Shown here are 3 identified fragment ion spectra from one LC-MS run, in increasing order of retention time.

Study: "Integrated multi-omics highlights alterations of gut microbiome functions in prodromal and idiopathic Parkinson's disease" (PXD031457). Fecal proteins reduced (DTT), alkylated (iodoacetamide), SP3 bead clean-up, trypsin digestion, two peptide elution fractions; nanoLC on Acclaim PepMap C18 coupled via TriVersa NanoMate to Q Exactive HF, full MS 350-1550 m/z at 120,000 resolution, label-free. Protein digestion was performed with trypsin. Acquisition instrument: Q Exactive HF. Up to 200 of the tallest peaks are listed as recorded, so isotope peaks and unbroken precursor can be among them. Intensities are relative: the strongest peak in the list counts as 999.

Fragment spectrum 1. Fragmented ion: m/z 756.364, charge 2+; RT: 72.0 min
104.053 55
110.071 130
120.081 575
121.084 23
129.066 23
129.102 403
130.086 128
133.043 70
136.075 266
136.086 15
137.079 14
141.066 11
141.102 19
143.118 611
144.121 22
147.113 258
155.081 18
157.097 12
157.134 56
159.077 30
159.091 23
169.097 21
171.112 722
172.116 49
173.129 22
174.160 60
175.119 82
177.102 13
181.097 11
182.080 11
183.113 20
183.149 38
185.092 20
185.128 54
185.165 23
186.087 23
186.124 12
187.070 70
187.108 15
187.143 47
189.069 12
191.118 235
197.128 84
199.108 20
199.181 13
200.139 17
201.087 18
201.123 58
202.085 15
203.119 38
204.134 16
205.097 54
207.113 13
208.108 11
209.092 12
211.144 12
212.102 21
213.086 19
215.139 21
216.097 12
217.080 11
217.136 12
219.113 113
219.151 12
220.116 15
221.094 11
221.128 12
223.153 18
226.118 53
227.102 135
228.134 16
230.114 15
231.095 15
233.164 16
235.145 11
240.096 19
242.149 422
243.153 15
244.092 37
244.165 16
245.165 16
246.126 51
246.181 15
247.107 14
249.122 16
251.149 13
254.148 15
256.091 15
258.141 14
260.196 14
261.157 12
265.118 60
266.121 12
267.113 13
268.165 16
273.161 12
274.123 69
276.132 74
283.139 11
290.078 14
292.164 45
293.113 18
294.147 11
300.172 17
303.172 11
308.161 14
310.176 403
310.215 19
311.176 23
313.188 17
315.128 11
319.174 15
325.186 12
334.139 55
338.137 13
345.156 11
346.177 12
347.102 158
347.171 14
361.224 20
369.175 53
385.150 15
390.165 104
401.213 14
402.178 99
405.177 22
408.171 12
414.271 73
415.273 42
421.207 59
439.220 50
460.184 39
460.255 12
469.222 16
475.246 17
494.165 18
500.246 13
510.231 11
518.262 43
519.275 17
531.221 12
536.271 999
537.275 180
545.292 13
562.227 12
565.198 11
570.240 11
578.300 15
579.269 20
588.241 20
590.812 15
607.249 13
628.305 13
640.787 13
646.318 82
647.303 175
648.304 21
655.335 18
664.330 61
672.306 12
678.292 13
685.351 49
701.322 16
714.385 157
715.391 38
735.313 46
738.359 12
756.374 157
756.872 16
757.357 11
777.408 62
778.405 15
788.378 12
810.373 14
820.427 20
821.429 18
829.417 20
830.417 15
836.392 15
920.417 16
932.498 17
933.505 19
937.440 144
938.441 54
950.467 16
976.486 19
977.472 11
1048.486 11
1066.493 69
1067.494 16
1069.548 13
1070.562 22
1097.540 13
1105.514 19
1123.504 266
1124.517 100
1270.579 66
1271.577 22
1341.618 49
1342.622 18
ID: AVAFGEC[Carbamidomethyl]LQPEYK
Conf.: 99%
Other contenders: none found
Calculated monoisotopic mass: 1510.7126 Da; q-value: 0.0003; Residues the ladder does not order: A1-V2
Ion assignments: 147.113 = y1 | 310.176 = y2 | 439.220 = y3 | 536.271 = y4 | 664.330 = y5 | 777.408 = y6 | 937.440 = y7 | 469.222 = y7++ | 1066.493 = y8 | 1123.504 = y9 | 1270.579 = y10 | 1341.618 = y11 | 171.112 = b2 | 242.149 = b3 | 735.313 = b7 | 129.102 = y1-H2O | 130.086 = y1-NH3 | 292.164 = y2-H2O | 421.207 = y3-H2O | 518.262 = y4-H2O | 646.318 = y5-H2O | 647.303 = y5-NH3 | 920.417 = y7-NH3 | 1048.486 = y8-H2O | 143.118 = a2 | 159.077 = int(GE-CO) | 177.102 = int(FG-CO) | 187.070 = int(GE) | 191.118 = int(AF-CO) | 199.108 = int(PE-CO) | 205.097 = int(FG) | 209.092 = int(PE-H2O) | 219.113 = int(AF) | 226.118 = int(QP) | 227.102 = int(PE) | 246.126 = int(C[Carbamidomethyl]L-CO) | 265.118 = int(EY-CO) | 274.123 = int(C[Carbamidomethyl]L) | 276.132 = int(AFG) | 290.078 = int(EC[Carbamidomethyl]) | 293.113 = int(EY) | 334.139 = int(FGE) | 347.102 = int(GEC[Carbamidomethyl]) | 390.165 = int(PEY) | 402.178 = int(C[Carbamidomethyl]LQ) | 405.177 = int(AFGE) | 460.184 = int(GEC[Carbamidomethyl]L) | 531.221 = int(EC[Carbamidomethyl]LQ) | 120.081 = imm F | 133.043 = imm C(cam) | 136.075 = imm Y | 121.084 = imm F M+1 | 137.079 = imm Y M+1 | 144.121 = a2 M+1 | 172.116 = b2 M+1 | 220.116 = int(AF) M+1 | 243.153 = b3 M+1 | 266.121 = int(EY-CO) M+1 | 311.176 = y2 M+1 | 537.275 = y4 M+1 | 648.304 = y5-NH3 M+1 | 778.405 = y6 M+1 | 938.441 = y7 M+1 | 1067.494 = y8 M+1 | 1124.517 = y9 M+1 | 1271.577 = y10 M+1 | 1342.622 = y11 M+1

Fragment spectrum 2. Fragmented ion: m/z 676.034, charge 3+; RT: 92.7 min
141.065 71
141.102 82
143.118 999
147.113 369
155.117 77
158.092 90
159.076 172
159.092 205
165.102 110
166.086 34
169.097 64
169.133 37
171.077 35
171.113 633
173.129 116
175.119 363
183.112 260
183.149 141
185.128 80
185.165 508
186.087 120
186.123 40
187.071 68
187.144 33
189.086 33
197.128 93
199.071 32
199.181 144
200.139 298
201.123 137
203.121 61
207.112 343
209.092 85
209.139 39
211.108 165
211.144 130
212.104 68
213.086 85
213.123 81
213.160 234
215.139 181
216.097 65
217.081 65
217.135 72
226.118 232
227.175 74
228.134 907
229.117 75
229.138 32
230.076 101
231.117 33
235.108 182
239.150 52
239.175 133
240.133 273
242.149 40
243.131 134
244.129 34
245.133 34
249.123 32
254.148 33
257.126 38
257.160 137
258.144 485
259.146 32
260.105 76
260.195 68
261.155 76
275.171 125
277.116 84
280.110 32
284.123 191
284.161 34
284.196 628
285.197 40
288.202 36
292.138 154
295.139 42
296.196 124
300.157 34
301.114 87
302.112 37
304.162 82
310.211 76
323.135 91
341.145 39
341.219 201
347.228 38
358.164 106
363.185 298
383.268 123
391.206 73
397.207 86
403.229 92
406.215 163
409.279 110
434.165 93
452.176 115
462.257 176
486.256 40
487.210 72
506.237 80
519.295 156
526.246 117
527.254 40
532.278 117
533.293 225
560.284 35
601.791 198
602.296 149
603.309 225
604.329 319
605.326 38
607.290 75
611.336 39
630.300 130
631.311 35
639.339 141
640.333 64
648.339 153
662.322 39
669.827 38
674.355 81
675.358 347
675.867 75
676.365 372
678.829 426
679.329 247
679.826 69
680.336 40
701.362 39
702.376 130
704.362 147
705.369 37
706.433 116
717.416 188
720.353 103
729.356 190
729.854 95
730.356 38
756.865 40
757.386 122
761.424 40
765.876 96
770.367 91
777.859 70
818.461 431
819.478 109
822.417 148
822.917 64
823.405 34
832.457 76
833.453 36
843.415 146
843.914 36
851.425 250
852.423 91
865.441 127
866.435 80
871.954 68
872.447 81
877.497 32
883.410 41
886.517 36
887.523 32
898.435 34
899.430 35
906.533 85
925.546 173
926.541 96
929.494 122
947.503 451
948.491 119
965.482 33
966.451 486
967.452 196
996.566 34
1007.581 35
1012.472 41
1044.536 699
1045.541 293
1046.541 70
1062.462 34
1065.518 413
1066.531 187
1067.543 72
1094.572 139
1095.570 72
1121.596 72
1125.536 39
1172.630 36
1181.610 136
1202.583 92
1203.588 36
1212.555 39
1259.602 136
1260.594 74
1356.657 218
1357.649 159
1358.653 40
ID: GIIVIEDNKPDAIELMQK
Conf.: 99%
Other contenders: none found
Calculated monoisotopic mass: 2025.0816 Da; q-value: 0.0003; Residues the ladder does not order: G1-I2, D7-N8, P10-D11
Ion assignments: 147.113 = y1 | 275.171 = y2 | 406.215 = y3 | 519.295 = y4 | 648.339 = y5 | 761.424 = y6 | 832.457 = y7 | 1044.536 = y9 | 1172.630 = y10 | 701.362 = y12++ | 765.876 = y13++ | 822.417 = y14++ | 871.954 = y15++ | 171.113 = b2 | 284.196 = b3 | 383.268 = b4 | 257.160 = y2-H2O | 258.144 = y2-NH3 | 756.865 = y13-H2O++ | 143.118 = a2 | 284.123 = int(PDA) | 300.157 = int(DAI) | 397.207 = int(PDAI) | 487.210 = int(EDNK) | 526.246 = int(PDAIE) | 259.146 = y2-NH3 M+1 | 285.197 = b3 M+1 | 527.254 = int(PDAIE) M+1 | 822.917 = y14++ M+1 | 833.453 = y7 M+1 | 1045.541 = y9 M+1 | 1046.541 = y9 M+2
Looks chimeric with: INLIDTPGHVDFTAEVER, 3+, precursor 676.01. Ions: 175.119 = y1 | 228.134 = b2 | 304.162 = y2 | 341.219 = b3 | 403.229 = y3 | 603.309 = y5 | 851.425 = y7 | 966.451 = y8 | 1065.518 = y9 | 1202.583 = y10 | 1259.602 = y11 | 1356.657 = y12

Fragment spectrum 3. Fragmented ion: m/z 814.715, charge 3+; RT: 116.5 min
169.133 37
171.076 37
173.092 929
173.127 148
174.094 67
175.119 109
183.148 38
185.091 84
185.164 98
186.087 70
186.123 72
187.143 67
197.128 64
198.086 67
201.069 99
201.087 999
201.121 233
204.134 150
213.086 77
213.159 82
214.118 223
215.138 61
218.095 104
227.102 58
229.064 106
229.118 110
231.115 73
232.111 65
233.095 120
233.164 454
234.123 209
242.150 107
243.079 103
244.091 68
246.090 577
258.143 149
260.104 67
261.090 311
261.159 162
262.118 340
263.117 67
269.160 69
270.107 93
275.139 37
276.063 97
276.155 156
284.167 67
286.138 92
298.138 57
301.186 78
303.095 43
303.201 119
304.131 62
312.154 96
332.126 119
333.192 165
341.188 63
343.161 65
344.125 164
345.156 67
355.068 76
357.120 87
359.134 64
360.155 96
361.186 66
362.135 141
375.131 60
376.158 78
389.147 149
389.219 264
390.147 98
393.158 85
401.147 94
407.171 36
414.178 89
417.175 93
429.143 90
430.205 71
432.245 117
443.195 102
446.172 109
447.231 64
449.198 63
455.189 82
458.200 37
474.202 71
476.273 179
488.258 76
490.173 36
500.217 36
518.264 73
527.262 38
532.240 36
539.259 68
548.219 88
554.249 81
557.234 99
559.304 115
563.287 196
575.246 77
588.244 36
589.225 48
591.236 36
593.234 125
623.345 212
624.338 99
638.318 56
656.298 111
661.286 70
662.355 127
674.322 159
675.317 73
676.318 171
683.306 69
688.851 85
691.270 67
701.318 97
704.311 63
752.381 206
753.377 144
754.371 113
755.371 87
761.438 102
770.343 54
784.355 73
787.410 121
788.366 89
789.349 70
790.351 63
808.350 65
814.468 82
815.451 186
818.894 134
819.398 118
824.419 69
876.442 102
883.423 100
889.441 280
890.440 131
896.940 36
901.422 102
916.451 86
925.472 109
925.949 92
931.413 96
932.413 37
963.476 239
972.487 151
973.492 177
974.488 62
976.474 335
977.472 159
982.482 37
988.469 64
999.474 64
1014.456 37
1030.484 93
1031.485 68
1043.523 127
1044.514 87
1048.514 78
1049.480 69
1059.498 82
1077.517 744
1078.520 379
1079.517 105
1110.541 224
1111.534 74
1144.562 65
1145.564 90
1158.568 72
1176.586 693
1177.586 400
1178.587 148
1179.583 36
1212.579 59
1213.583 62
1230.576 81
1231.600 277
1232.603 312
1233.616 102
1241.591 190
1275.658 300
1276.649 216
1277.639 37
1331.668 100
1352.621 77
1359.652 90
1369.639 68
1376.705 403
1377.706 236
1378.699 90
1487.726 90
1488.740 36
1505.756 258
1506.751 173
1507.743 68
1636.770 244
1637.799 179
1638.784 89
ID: AEMNFGGVMETVVTSHEFSLEK
Conf.: 99%
Other contenders: none found
Calculated monoisotopic mass: 2441.1243 Da; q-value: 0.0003; Residues the ladder does not order: A1-E2, G7-V8, S19-L20, E21-K22
Ion assignments: 276.155 = y2 | 476.273 = y4 | 623.345 = y5 | 752.381 = y6 | 889.441 = y7 | 976.474 = y8 | 1077.517 = y9 | 539.259 = y9++ | 1176.586 = y10 | 1275.658 = y11 | 1376.705 = y12 | 688.851 = y12++ | 1505.756 = y13 | 1636.770 = y14 | 818.894 = y14++ | 896.940 = y16++ | 925.472 = y17++ | 201.087 = b2 | 332.126 = b3 | 446.172 = b4 | 593.234 = b5 | 258.143 = y2-H2O | 1059.498 = y9-H2O | 1158.568 = y10-H2O | 1359.652 = y12-NH3 | 1487.726 = y13-H2O | 916.451 = y17-H2O++ | 429.143 = b4-NH3 | 173.092 = a2 | 304.131 = a3 | 173.127 = int(TV-CO) | 201.121 = int(TV) | 214.118 = int(GGV) | 218.095 = int(MN-CO) | 231.115 = int(VM) | 233.095 = int(EM-CO) | 234.123 = int(NF-CO) | 243.079 = int(EM-H2O) | 246.090 = int(MN) | 261.090 = int(EM) | 262.118 = int(NF) | 345.156 = int(GGVM) | 357.120 = int(EMN-H2O) | 361.186 = int(FGGV) | 375.131 = int(EMN) | 376.158 = int(NFGG) | 393.158 = int(MNF) | 414.178 = int(HEF) | 455.189 = int(TSHE) | 174.094 = a2 M+1 | 819.398 = y14++ M+1 | 890.440 = y7 M+1 | 977.472 = y8 M+1 | 1078.520 = y9 M+1 | 1079.517 = y9 M+2 | 1177.586 = y10 M+1 | 1178.587 = y10 M+2 | 1179.583 = y10 M+3 | 1377.706 = y12 M+1 | 1378.699 = y12 M+2 | 1488.740 = y13-H2O M+1 | 1506.751 = y13 M+1 | 1507.743 = y13 M+2
Looks chimeric with: FIQMFSDVVMEVGK, 2+, precursor 815.40. Ions: 204.134 = y2 | 261.159 = b2 | 303.201 = y3 | 389.219 = b3 | 432.245 = y4 | 563.287 = y5 | 662.355 = y6 | 963.476 = y9 | 1241.591 = y11 | 1369.639 = y12